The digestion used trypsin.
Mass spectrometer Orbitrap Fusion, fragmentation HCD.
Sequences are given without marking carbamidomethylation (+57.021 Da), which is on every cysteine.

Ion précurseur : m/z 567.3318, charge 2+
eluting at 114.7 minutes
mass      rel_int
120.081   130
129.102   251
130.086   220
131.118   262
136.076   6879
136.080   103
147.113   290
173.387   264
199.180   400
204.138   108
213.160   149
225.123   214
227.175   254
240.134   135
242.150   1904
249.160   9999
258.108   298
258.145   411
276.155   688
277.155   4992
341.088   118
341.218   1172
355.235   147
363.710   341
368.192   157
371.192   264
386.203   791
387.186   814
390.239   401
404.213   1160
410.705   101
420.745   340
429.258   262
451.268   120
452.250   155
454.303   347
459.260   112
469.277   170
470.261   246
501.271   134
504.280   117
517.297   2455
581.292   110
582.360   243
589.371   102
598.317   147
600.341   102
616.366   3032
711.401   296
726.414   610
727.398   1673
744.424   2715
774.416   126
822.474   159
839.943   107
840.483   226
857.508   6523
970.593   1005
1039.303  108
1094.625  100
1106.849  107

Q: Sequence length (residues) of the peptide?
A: Peptide length = 9 residues.

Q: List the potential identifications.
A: YLLQVLQEK
Certainty: firm
Other possibilities: nothing close

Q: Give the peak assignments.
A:
y1-H2O: 129.10
y1-NH3: 130.09
imm Y: 136.08
y1: 147.11
LL-CO internal: 199.18
VL internal: 213.16
LL internal: 227.18
LQ internal: 242.15
a2: 249.16
QE internal: 258.11
y2-H2O: 258.15
y2: 276.16
b2: 277.16
LQV internal: 341.22
LLQ internal: 355.24
y6-H2O++: 363.71
LQE internal: 371.19
y3-H2O: 386.20
y3-NH3: 387.19
b3: 390.24
y3: 404.21
y7-NH3++: 420.75
y7++: 429.26
LLQV internal: 454.30
QVLQ internal: 469.28
VLQE internal: 470.26
b4-NH3: 501.27
y4: 517.30
b5-NH3: 600.34
y5: 616.37
y6-H2O: 726.41
y6-NH3: 727.40
y6: 744.42
y7: 857.51
y8: 970.59